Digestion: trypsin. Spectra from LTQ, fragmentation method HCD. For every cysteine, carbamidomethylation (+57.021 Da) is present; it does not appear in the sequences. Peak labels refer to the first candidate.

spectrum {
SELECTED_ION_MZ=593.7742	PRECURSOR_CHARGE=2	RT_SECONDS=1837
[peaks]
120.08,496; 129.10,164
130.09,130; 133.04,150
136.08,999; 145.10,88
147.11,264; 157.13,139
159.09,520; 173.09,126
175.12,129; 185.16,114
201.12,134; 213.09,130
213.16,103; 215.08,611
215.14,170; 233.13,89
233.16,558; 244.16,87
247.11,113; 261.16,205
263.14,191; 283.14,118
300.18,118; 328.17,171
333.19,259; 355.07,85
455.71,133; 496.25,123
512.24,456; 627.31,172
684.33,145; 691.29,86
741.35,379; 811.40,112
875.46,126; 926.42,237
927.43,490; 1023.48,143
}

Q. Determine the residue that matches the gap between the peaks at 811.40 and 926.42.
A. Between the peaks lies a gap of 115.02, matching aspartate (D), for which the residue mass is 115.03.

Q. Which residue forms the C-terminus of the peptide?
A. Lysine (K)

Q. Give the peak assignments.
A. 147.11 -> y1 +K, 333.19 -> y2 +W, 496.25 -> y3 +Y, 811.40 -> y6 +SDI, 926.42 -> y7 +D, 1023.48 -> y8 +P, 512.24 -> y8++, 691.29 -> b6, 129.10 -> y1-H2O, 130.09 -> y1-NH3, 233.13 -> a2, 136.08 -> immonium Y, 159.09 -> immonium W

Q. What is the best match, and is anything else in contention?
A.
- YPDSDIYWK (99%)
Further peaks fit a co-eluting peptide: IFWGGPGPNDK (2+, m/z 594.30): 261.16 -> b2, 627.31 -> y6, 684.33 -> y7, 741.35 -> y8, 927.43 -> y9